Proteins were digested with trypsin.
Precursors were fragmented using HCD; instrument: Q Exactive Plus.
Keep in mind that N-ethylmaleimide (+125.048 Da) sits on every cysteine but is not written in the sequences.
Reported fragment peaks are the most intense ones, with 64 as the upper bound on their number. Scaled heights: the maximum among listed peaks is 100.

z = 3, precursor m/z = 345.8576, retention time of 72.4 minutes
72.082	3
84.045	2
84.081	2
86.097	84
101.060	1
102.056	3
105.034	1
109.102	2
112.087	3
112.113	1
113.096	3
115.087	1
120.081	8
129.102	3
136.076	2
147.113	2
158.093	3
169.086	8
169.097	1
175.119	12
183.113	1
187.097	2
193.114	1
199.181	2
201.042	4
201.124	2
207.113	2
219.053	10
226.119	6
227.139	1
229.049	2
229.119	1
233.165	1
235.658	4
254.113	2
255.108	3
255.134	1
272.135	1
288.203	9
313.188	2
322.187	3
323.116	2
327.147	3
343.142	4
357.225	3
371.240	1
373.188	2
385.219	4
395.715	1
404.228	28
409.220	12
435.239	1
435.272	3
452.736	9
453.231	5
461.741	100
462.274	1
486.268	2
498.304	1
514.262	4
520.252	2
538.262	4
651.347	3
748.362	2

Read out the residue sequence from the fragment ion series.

The precursor ion (m/z 345.8576, charge 3+) has a neutral mass of 1034.551 Da.

In the y series, reading runs from the C-terminus and begins at water plus a proton (19.018):
y1 175.119: +156.101 = R
y2 322.187: +147.068 = F
y3 409.220: +87.033 = S
y4 538.262: +129.042 = E
y5 651.347: +113.085 = L/I
Gap between the last y ion and the whole peptide (MH+): 384.21 = a stretch of undetermined residues

b ions, from the N-terminus, starting at a proton (1.007):
b2 229.119: +228.112 = a gap that fits D + L/I, or E + V, or M + P (order open)
b3 385.219: +156.100 = R
b4 498.304: +113.085 = L/I

These singly charged ions give only part of the sequence: [228.112]RLESFR. L = Leu or Ile.

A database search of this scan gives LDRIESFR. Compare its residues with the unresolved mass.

Gap 228.112 -> LD (228.111)
Calculated mass 1034.551 Da; observed 1034.551 Da.

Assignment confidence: 99%
Peak identities: 84.045: immonium E-H2O, 86.097: immonium L/I, 102.056: immonium E, 112.087: immonium R-NH3, 120.081: immonium F, 158.093: y1-NH3+, 175.119: y1+, 193.114: b3++, 201.124: a2+, 229.119: b2+, 272.135: int. DR, 322.187: y2+, 357.225: a3+, 385.219: b3+, 395.715: y6-NH3++, 404.228: y6++, 409.220: y3+, 452.736: y7-H2O++, 453.231: y7-NH3++, 461.741: y7++, 486.268: int. RIES, 498.304: b4+, 514.262: int. DRIE, 520.252: y4-H2O+, 538.262: y4+, 651.347: y5+